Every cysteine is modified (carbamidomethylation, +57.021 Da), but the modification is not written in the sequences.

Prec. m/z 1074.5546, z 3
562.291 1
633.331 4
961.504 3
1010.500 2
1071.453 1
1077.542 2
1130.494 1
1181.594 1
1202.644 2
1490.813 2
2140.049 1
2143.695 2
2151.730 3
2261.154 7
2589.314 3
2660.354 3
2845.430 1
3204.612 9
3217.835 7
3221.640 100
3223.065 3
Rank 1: unknown

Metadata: Sample organism: Mus musculus. Sample details: material: kidney. Proteolysis: trypsin. What were the spectra measured on? timsTOF Pro. Where isotope peaks gave a fragment's charge, it was converted to its singly charged m/z.